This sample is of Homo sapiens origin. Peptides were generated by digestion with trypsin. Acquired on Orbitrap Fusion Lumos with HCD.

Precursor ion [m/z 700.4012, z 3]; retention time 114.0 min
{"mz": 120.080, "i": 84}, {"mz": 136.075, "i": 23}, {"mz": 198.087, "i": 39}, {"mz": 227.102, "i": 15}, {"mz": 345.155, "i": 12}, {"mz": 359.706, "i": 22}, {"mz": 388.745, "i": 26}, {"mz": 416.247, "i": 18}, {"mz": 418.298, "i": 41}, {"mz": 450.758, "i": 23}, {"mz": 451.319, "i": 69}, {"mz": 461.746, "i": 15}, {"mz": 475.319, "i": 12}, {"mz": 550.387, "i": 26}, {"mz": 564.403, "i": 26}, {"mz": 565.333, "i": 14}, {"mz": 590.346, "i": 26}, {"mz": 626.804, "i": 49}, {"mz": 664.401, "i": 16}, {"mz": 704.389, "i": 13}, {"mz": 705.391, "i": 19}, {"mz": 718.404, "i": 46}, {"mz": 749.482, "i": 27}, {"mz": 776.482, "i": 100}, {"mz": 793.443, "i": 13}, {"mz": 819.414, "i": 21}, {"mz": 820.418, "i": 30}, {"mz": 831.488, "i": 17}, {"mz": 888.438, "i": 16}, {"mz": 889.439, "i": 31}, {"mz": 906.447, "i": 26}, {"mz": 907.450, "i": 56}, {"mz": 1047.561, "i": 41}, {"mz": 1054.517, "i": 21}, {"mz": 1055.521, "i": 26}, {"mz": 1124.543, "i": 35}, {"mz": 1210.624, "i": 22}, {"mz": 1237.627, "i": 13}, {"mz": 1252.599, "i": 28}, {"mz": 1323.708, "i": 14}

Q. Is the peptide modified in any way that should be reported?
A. Affirmative: a TMTpro tag on the N-terminus, oxidation on M2 and a TMTpro tag on K13.

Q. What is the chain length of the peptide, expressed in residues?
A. 13 residues.

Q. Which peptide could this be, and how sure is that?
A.
1. [TMTpro]-LM[Oxidation]VEESDLLGQLK[TMTpro] (99%)

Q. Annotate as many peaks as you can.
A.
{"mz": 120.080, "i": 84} [unknown], {"mz": 136.075, "i": 23} [unknown], {"mz": 198.087, "i": 39} [unknown], {"mz": 227.102, "i": 15} [unknown], {"mz": 345.155, "i": 12} [unknown], {"mz": 359.706, "i": 22} [unknown], {"mz": 388.745, "i": 26} [unknown], {"mz": 416.247, "i": 18} [unknown], {"mz": 418.298, "i": 41} [b(1)], {"mz": 450.758, "i": 23} [unknown], {"mz": 451.319, "i": 69} [y(1)], {"mz": 461.746, "i": 15} [unknown], {"mz": 475.319, "i": 12} [unknown], {"mz": 550.387, "i": 26} [unknown], {"mz": 564.403, "i": 26} [y(2)], {"mz": 565.333, "i": 14} [b(2)], {"mz": 590.346, "i": 26} [unknown], {"mz": 626.804, "i": 49} [unknown], {"mz": 664.401, "i": 16} [b(3)], {"mz": 704.389, "i": 13} [unknown], {"mz": 705.391, "i": 19} [unknown], {"mz": 718.404, "i": 46} [y(10) 2+], {"mz": 749.482, "i": 27} [y(4)], {"mz": 776.482, "i": 100} [unknown], {"mz": 793.443, "i": 13} [b(4)], {"mz": 819.414, "i": 21} [unknown], {"mz": 820.418, "i": 30} [unknown], {"mz": 831.488, "i": 17} [unknown], {"mz": 888.438, "i": 16} [unknown], {"mz": 889.439, "i": 31} [unknown], {"mz": 906.447, "i": 26} [unknown], {"mz": 907.450, "i": 56} [unknown], {"mz": 1047.561, "i": 41} [unknown], {"mz": 1054.517, "i": 21} [unknown], {"mz": 1055.521, "i": 26} [unknown], {"mz": 1124.543, "i": 35} [b(7)], {"mz": 1210.624, "i": 22} [unknown], {"mz": 1237.627, "i": 13} [b(8)], {"mz": 1252.599, "i": 28} [unknown], {"mz": 1323.708, "i": 14} [unknown]

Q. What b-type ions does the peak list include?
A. b1, b2, b3, b4, b7 and b8.

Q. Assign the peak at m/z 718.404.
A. The ion at m/z 718.404 is y(10) 2+, corresponding to the last 10 residues (EESDLLGQLK), charge 2+.

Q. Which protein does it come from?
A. Gamma-tubulin complex component 4 (TUBGCP4, Q9UGJ1), residues 343 to 355.

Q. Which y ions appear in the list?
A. y1, y2, y4 and y10.